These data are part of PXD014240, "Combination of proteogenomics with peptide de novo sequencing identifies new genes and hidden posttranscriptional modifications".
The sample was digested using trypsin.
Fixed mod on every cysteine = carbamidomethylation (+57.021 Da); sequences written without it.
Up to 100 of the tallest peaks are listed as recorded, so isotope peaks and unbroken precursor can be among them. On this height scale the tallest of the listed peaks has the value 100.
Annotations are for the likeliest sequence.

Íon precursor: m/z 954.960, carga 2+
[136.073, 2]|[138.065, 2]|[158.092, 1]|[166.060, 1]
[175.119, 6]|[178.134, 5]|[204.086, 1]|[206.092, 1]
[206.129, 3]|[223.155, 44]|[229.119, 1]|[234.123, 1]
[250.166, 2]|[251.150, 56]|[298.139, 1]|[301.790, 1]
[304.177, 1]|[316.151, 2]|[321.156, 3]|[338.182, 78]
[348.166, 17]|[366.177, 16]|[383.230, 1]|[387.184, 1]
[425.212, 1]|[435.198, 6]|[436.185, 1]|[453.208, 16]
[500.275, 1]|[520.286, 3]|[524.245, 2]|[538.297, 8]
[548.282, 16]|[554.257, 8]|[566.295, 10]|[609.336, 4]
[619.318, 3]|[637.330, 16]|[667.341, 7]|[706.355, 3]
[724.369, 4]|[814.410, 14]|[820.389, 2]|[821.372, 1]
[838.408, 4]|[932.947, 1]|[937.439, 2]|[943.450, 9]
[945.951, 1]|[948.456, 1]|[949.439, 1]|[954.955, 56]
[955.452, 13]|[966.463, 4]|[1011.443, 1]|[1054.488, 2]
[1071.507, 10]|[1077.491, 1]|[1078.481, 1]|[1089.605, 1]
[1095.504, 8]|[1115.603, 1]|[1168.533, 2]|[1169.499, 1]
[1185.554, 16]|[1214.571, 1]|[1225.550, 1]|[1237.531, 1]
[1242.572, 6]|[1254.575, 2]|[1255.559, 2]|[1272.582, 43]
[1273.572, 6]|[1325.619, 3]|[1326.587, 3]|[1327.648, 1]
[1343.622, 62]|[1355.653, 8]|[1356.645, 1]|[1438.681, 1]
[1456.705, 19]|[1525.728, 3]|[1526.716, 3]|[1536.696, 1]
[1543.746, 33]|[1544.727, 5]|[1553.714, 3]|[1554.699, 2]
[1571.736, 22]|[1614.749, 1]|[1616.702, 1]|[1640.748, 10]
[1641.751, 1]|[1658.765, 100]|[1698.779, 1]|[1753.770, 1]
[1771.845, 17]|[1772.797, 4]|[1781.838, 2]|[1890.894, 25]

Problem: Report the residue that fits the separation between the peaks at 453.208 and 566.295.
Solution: The residue matching the gap of 113.087 is leucine or isoleucine (L/I), residue mass 113.084.

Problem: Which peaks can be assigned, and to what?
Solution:
y14: 1658.765
y2: 338.182
y11: 1343.622
prec++: 954.955
b2: 251.150
a2: 223.155
y10: 1272.582
y13: 1543.746
b14: 1571.736
b13: 1456.705
b3-H2O: 348.166
y15: 1771.845
b6: 637.330
b3: 366.177
b4: 453.208
y9: 1185.554
b5-H2O: 548.282
y6: 814.410
prec++ iso1: 955.452
b5: 566.295
y8: 1071.507
y14-H2O: 1640.748
y7: 943.450
y4: 554.257
b10: 1095.504
a5: 538.297
b12: 1355.653
y5: 667.341
b11: 1242.572
b4-H2O: 435.198
y1: 175.119
b7: 724.369
a6: 609.336
b8: 838.408
b9: 966.463
y2-NH3: 321.156
b14-H2O: 1553.714
y11-H2O: 1325.619
b6-H2O: 619.318
y11-NH3: 1326.587
b7-H2O: 706.355
y13-H2O: 1525.728
y10-NH3: 1255.559
b8-H2O: 820.389
y8-NH3: 1054.488
y9-NH3: 1168.533
LDS internal: 316.151
immonium Y: 136.073
y10-H2O: 1254.575
prec-H2O++: 945.951
LDS-H2O internal: 298.139
y14-H2O iso1: 1641.751
a11: 1214.571
DSLA internal: 387.184
b10-NH3: 1078.481
b11-NH3: 1225.550
y1-NH3: 158.092
b10-H2O: 1077.491
y3-NH3: 436.185
b8-NH3: 821.372
LD internal: 229.119
a4: 425.212
b9-NH3: 949.439
b9-H2O: 948.456

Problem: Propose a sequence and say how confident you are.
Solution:
#1 HLDSLASNQEFLTDYR (very high)

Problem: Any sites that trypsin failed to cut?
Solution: The peptide contains none.

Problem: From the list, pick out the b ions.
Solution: b2, b3, b4, b5, b6, b7, b8, b9, b10, b11, b12, b13 and b14.

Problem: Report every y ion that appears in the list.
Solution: y1, y2, y4, y5, y6, y7, y8, y9, y10, y11, y13, y14 and y15.